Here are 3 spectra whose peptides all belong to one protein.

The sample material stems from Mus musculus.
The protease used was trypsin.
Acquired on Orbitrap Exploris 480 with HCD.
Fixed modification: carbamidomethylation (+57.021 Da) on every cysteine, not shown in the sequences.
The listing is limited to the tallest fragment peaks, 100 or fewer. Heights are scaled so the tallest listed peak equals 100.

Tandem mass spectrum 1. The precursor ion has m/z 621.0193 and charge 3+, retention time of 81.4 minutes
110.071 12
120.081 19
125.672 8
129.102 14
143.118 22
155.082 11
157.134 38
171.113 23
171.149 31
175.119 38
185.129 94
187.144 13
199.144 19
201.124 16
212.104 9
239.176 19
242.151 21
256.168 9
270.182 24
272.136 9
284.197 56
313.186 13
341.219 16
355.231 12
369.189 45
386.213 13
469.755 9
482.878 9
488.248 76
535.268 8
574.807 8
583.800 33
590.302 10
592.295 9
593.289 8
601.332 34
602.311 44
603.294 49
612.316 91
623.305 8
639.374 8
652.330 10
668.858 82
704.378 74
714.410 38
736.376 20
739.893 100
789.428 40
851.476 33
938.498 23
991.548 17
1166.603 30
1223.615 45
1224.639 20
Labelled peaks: [(175.119, "y1"), (488.248, "y4"), (601.332, "y5"), (714.410, "y6"), (851.476, "y7"), (938.498, "y8"), (469.755, "y8++"), (535.268, "y9++"), (1166.603, "y10"), (583.800, "y10++"), (1223.615, "y11"), (612.316, "y11++"), (668.858, "y12++"), (704.378, "y13++"), (739.893, "y14++"), (789.428, "y15++"), (185.129, "b2"), (284.197, "b3"), (574.807, "y10-H2O++"), (157.134, "a2"), (143.118, "internal AV-CO"), (155.082, "internal GP"), (171.113, "internal AV"), (171.149, "internal VV-CO"), (199.144, "internal VV"), (242.151, "internal VAA"), (256.168, "internal AAL"), (270.182, "internal AVV"), (313.186, "internal AALG"), (341.219, "internal AVVA"), (110.071, "Imm-H")]
Best candidate: LAVVAALGPMSHLLPSER
Match probability: 0.99
Other contenders: nothing close

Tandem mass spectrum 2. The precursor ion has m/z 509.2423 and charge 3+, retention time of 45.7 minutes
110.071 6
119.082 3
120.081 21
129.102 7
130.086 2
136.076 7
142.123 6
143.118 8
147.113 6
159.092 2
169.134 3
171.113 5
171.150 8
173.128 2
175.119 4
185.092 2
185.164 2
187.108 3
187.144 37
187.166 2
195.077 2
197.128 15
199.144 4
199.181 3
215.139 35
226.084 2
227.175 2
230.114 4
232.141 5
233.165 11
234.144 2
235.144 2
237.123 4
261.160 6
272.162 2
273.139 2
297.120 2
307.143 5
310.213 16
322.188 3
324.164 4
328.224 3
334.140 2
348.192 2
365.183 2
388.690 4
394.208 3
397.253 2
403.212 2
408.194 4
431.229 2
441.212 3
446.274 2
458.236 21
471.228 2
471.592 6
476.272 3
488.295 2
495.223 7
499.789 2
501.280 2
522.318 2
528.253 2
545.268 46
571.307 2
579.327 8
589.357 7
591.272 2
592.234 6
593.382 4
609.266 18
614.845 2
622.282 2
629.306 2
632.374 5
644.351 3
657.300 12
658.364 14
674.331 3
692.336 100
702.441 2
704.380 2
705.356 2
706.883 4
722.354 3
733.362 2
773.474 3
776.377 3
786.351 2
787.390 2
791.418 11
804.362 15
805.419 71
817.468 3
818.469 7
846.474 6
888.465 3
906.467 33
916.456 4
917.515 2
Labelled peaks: [(147.113, "y1"), (307.143, "y2"), (408.194, "y3"), (495.223, "y4"), (609.266, "y5"), (722.354, "y6"), (187.108, "b2"), (324.164, "b3"), (471.228, "b4"), (528.253, "b5"), (657.300, "b6"), (804.362, "b7"), (129.102, "y1-H2O"), (130.086, "y1-NH3"), (592.234, "y5-NH3"), (786.351, "b7-H2O"), (629.306, "a6"), (776.377, "a7"), (110.071, "Imm-H"), (120.081, "Imm-F")]
Best candidate: SVHFGEFLNSTCK
Match probability: 0.99
Other contenders: nothing close

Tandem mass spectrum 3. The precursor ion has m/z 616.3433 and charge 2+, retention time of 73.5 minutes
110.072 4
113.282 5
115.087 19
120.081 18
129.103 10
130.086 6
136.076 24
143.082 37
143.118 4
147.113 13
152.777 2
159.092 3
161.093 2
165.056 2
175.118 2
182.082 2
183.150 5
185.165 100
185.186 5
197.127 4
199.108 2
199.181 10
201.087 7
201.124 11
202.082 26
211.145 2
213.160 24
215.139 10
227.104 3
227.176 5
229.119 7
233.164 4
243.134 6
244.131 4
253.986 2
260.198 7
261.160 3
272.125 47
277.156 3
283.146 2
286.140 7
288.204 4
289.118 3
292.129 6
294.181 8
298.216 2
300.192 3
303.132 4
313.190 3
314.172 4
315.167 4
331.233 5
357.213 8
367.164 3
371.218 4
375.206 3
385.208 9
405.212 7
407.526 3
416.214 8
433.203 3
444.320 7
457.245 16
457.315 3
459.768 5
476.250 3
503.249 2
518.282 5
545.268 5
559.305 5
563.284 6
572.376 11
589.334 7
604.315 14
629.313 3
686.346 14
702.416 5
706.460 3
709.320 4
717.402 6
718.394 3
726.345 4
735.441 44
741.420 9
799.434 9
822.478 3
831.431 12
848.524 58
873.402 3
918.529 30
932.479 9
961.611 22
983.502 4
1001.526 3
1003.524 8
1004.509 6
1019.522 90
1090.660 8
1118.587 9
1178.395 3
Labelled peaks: [(147.113, "y1"), (294.181, "y2"), (457.245, "y3"), (604.315, "y4"), (717.402, "y5"), (1019.522, "y8"), (1118.587, "y9"), (213.160, "b2"), (300.192, "b3"), (129.103, "y1-H2O"), (130.086, "y1-NH3"), (277.156, "y2-NH3"), (185.165, "a2"), (303.132, "internal STN"), (416.214, "internal STNL"), (476.250, "internal TNLF"), (120.081, "Imm-F"), (136.076, "Imm-Y")]
Best candidate: LVSTNLFYFK
Match probability: 0.99
Other contenders: nothing close
Probable second peptide in the scan: AAEILYQLALK (2+), giving b2 143.082, y2 260.198, b3 272.125, y3 331.233, b4 385.208, y4 444.320, y5 572.376, y6 735.441, y7 848.524, y8 961.611

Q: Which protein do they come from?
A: Maestro heat-like repeat-containing protein family member 1 (Mroh1, E0CZ22).